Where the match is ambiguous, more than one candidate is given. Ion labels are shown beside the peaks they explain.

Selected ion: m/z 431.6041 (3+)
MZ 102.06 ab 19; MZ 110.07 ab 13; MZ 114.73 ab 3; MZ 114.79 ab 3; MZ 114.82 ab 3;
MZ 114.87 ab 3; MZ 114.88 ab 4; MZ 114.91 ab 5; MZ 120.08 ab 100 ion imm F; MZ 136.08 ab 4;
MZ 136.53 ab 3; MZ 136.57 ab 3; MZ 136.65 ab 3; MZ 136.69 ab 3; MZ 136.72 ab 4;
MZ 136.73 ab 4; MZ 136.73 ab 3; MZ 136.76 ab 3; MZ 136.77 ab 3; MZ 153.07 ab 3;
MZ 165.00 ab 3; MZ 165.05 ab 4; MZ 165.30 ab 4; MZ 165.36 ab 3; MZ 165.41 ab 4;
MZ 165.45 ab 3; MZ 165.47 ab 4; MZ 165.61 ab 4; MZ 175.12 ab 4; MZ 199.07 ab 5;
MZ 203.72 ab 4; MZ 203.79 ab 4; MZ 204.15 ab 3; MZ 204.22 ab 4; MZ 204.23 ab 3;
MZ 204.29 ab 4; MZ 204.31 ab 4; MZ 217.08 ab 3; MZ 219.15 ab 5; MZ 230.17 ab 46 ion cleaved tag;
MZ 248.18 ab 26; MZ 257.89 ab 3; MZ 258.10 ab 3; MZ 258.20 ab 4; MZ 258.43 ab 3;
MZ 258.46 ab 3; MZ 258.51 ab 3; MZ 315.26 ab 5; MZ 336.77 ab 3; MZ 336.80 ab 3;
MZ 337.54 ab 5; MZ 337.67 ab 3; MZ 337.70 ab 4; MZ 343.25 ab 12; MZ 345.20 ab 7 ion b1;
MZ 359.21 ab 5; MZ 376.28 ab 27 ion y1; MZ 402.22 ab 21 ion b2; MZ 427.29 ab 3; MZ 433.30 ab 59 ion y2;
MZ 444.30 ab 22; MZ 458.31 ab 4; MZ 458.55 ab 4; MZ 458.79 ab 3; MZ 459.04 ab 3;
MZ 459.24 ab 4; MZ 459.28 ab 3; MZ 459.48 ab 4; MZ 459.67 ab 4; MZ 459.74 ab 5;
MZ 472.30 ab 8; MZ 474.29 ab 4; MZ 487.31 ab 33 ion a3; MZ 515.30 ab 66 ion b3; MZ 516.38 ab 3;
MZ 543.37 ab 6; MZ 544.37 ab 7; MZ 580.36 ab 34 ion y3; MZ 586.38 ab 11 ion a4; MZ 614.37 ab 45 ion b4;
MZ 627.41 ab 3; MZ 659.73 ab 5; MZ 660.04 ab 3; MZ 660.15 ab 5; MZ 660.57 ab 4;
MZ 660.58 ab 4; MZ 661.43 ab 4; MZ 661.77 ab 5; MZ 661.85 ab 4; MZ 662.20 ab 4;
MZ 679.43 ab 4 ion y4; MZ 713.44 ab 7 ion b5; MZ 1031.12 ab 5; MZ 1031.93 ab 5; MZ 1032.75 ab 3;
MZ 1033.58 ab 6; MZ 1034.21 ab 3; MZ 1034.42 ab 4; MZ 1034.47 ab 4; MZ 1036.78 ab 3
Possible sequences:
- (+229.16)-DGLVVFGK(+229.16) (prob. 0.99)
PTMs: a TMT 6/10/11-plex tag on the N-terminus and a TMT 6/10/11-plex tag on K8; Calculated mass: 1291.7906 Da; Intensity explained: 53%; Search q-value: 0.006; Taxon: Mus musculus; Precursor neutral mass: 1291.790 Da

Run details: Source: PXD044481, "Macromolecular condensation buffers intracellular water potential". The sample material stems from Mus musculus. Experimental condition: material: primary lung fibroblasts; tmt channels: control, hypoosmotic, hyperosmotic, low temperature, high temperature (duplicates) mixed in one run. Proteins were cut into peptides with trypsin. The mass spectrometer used was Q Exactive, with HCD as the fragmentation method.